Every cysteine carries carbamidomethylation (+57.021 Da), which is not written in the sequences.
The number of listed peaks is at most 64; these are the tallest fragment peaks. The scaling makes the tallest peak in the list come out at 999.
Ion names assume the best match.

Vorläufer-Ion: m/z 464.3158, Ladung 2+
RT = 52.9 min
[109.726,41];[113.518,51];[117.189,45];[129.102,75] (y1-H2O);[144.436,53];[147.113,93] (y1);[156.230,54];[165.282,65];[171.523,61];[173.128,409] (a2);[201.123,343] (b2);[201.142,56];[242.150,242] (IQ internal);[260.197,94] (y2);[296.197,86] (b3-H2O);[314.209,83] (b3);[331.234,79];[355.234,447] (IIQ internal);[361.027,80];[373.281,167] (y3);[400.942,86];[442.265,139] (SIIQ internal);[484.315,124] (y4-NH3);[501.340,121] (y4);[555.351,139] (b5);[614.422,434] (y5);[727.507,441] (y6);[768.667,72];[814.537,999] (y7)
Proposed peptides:
1. LSIIQIIK [95%]
Formula: C44H82N10O11
Precursor error: +0.6 ppm
Backbone bonds with an ion: 7 of 7

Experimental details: Species: Saccharomyces cerevisiae. The study asks when and how the nonsense-mediated mRNA decay factors Upf1, Upf2 and Upf3 associate with ribosomes in yeast. FLAG-tagged wild-type and mutant Upf proteins were immunopurified with their bound ribosomes, and the input and immunopurified ribosome fractions were analysed by mass spectrometry. Biological triplicates of each strain were measured in technical triplicate. Enzyme: trypsin.